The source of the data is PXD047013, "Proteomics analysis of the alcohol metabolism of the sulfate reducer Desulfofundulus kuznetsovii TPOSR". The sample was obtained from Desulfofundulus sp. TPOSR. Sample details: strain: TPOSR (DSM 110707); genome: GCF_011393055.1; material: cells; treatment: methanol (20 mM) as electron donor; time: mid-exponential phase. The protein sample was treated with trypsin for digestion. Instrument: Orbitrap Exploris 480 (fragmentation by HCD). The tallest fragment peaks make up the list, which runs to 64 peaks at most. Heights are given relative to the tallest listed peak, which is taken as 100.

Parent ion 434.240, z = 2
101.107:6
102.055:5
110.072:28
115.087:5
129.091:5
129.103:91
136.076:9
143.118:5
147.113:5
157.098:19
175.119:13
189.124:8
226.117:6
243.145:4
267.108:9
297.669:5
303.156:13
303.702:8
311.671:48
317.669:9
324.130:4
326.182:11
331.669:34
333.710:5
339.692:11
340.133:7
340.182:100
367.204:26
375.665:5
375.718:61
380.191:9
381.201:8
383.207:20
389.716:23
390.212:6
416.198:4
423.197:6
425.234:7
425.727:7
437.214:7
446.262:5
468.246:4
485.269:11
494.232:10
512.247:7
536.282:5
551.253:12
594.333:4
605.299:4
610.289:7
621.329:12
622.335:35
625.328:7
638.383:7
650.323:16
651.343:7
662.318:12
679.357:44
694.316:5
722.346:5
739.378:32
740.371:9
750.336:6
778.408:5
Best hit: KNIEHGVA
Reliability: 99%
Modified residues: none; Elemental formula: C37H62N12O12; Matched intensity: 66%; Backbone bonds with an ion: 7 of 7; Measured neutral mass: 866.465 Da; Order not fixed by the main ion series: none
Peak identities: 340.182 b6++, 129.103 internal GV-CO, 311.671 b5++, 679.357 b6, 622.335 b5, 331.669 b6-NH3++, 739.378 y7, 110.072 H immonium, 389.716 b7++, 383.207 y4, 157.098 internal GV, 303.156 b5-NH3++, 662.318 b6-NH3, 485.269 b4, 494.232 y5-H2O, 267.108 internal EH, 189.124 y2, 381.201 b7-NH3++, 625.328 y6, 437.214 internal IEHG, 512.247 y5, 425.727 parent-NH3++, 425.234 parent-H2O++, 226.117 b2-NH3, 101.107 a1, 722.346 y7-NH3, 102.055 E immonium, 468.246 b4-NH3, 243.145 b2, 324.130 internal EHG, 605.299 b5-NH3